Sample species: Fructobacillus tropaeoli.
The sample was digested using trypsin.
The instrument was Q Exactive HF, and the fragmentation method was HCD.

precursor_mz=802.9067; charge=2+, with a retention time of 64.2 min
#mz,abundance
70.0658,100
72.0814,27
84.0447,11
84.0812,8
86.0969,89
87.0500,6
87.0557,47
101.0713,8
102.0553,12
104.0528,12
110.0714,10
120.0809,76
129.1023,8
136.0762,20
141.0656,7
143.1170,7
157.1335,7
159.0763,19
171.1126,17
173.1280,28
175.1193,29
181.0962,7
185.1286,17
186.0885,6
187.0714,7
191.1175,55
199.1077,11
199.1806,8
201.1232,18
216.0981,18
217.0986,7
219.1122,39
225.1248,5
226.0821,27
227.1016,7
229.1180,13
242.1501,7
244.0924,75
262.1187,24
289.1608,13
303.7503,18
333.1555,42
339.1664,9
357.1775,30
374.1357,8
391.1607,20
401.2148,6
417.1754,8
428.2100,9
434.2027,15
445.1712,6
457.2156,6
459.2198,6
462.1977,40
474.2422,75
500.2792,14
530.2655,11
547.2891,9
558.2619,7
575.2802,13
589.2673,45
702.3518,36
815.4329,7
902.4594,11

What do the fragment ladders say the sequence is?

The 2+ precursor ion, m/z 802.9067, has neutral mass 1603.799 Da.

y series, read from the C-terminus, starting from water plus a proton (19.018):
y1 175.1193: +156.1015 = R
y2 289.1608: +114.0415 = N
y4 474.2422: +185.0814 = a gap that could be A + N, or G + Q
y5 589.2673: +115.0251 = D
y6 702.3518: +113.0845 = L/I
y7 815.4329: +113.0811 = L/I
y8 902.4594: +87.0265 = S
End of the y ladder to MH+: 702.35 = a gap, left open

The b series goes from the N-terminus, and its starting value is a proton (1.007):
b2 219.1122: +218.1049 = a gap that could be A + F
b3 333.1555: +114.0433 = N
b4 462.1977: +129.0422 = E
b5 575.2802: +113.0825 = L/I

Given the precursor mass, the b ion at 575.2802 and the y ion at 902.4594 break bonds that are 128.07 apart: Q

These steps get as far as [218.1049 Da]NELQSLLD[185.0814 Da]NR, leaving the gaps open. Mass does not tell L from I, so L stands for either.

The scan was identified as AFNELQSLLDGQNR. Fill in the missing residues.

The gap of 218.1049 is AF, calculated 218.106.
The gap of 185.0814 is GQ, calculated 185.080.
Its calculated mass is 1603.795 Da, and the precursor gives 1603.799.

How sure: 0.99
Fragment annotation:
| m/z | ion |
|---|---|
| 84.04 | immonium E-H2O |
| 86.10 | immonium L/I |
| 87.06 | immonium N |
| 101.07 | immonium Q |
| 102.06 | immonium E |
| 120.08 | immonium F |
| 173.13 | internal SL-CO |
| 175.12 | y1 |
| 186.09 | internal GQ |
| 191.12 | a2 |
| 201.12 | internal SL |
| 216.10 | internal QS |
| 219.11 | b2 |
| 226.08 | internal NE-H2O |
| 229.12 | internal LD |
| 242.15 | internal LQ |
| 244.09 | internal NE |
| 262.12 | internal FN |
| 289.16 | y2 |
| 333.16 | b3 |
| 339.17 | internal NEL-H2O |
| 357.18 | internal NEL |
| 391.16 | internal FNE |
| 434.20 | a4 |
| 445.17 | b4-NH3 |
| 457.22 | y4-NH3 |
| 462.20 | b4 |
| 474.24 | y4 |
| 547.29 | a5 |
| 575.28 | b5 |
| 589.27 | y5 |
| 702.35 | y6 |
| 815.43 | y7 |
| 902.46 | y8 |